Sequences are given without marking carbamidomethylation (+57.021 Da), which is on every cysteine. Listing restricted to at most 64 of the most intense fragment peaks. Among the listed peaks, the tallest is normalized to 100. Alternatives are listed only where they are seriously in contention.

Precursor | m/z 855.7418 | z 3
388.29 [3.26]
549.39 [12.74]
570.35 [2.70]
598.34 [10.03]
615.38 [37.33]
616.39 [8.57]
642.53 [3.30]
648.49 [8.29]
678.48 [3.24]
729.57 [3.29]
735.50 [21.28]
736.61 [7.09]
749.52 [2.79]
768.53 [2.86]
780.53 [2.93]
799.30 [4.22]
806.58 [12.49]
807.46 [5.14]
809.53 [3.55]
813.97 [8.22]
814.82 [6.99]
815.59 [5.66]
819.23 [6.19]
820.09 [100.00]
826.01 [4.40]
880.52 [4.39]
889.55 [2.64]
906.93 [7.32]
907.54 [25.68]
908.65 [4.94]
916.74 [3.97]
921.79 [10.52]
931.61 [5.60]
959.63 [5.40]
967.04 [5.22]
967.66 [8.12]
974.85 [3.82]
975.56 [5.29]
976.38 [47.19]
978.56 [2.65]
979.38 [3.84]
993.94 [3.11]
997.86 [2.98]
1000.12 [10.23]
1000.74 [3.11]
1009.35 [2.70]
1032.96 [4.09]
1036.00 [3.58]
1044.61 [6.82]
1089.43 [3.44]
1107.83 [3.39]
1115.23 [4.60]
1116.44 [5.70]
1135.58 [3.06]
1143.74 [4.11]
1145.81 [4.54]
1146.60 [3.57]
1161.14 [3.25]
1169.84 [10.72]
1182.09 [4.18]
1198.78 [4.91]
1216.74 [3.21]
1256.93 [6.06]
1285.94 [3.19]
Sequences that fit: not identified
Precursor neutral mass: 2564.204 Da

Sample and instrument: Derived from Gallus gallus. The sample: strain: Lohmann Tradition laying hens; material: egg vitelline membrane; time: 28 days storage; treatment: storage at 4 °C. Proteolytic enzyme: trypsin. Acquisition was done on LTQ Orbitrap Velos. Fragment m/z values are accurate only to about 0.5.